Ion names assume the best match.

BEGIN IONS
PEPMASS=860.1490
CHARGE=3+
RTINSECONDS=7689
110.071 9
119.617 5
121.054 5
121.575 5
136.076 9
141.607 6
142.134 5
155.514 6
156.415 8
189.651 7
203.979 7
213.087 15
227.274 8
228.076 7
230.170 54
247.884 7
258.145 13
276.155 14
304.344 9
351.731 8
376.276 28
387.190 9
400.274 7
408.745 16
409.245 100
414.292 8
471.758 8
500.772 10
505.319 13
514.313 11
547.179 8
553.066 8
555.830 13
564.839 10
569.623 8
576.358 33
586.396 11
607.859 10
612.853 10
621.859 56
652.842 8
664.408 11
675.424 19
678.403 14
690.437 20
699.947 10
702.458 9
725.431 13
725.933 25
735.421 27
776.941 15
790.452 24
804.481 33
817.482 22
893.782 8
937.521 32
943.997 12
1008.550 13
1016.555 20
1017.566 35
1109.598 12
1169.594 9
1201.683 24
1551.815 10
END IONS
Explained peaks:
213.087: DP internal
230.170: cleaved tag
351.731: b2^2+
376.276: y1
409.245: b3^2+
505.319: y2
514.313: b5^2+
555.830: b6-H2O^2+
564.839: b6^2+
576.358: y3
612.853: b7-H2O^2+
621.859: b7^2+
675.424: y4
678.403: b8^2+
702.458: b2
735.421: b9^2+
776.941: b10-H2O^2+
790.452: y5
817.482: b3
937.521: y6
943.997: b13-NH3^2+
1008.550: y7
1109.598: y8
1551.815: y12
Top hit: [TMT6plex]-K[TMT6plex]DDPLTNLNTAFDVAEK[TMT6plex] - 99%
Modified residues: a TMT 6/10/11-plex tag on the N-terminus, a TMT 6/10/11-plex tag on K1 and a TMT 6/10/11-plex tag on K17
Monoisotopic mass: 2577.4259 Da
Intensity explained: 56%
Backbone bonds with an ion: 14 of 16
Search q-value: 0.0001
Source protein: Actinin alpha 1 (ACTN1, A0ABI8AET1)
Residues: 198-214
Protein's organism: Felis catus
Measured neutral mass: 2577.425 Da

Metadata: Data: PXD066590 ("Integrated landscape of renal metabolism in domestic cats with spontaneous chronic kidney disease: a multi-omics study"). Sample origin: Felis catus. Conditions of this sample: material: kidney medulla. Enzymatic digestion was performed using trypsin. Spectra from Orbitrap Fusion Lumos.